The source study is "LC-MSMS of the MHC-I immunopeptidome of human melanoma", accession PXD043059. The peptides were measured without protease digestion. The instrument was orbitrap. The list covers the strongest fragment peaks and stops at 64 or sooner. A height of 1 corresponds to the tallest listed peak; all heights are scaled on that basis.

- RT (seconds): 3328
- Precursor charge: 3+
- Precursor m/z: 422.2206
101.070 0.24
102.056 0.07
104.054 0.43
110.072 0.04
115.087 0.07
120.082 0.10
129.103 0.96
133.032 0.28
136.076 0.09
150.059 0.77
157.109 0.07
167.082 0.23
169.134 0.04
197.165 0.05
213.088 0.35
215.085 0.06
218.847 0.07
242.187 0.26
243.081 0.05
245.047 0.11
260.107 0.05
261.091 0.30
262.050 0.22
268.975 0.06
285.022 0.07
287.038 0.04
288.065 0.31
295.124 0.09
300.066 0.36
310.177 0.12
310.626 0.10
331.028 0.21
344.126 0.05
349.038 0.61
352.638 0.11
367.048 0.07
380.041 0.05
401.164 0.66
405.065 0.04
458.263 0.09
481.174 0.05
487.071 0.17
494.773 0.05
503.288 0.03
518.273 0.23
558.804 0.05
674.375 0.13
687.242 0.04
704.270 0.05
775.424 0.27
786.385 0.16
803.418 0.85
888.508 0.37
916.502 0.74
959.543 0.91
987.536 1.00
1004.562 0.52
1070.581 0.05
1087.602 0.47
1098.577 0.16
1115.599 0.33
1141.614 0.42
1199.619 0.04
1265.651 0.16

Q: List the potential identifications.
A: RVFDREIAQM (99%)

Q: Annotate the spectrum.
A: {"150.059": "y1", "518.273": "b4", "674.375": "b5", "803.418": "b6", "916.502": "b7", "987.536": "b8", "1115.599": "b9", "260.107": "y2-H2O", "261.091": "y2-NH3", "786.385": "b6-NH3", "1098.577": "b9-NH3", "775.424": "a6", "888.508": "a7", "959.543": "a8", "1087.602": "a9", "101.070": "Q immonium", "102.056": "E immonium", "104.054": "M immonium", "120.082": "F immonium"}

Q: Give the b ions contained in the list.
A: b4, b5, b6, b7, b8 and b9.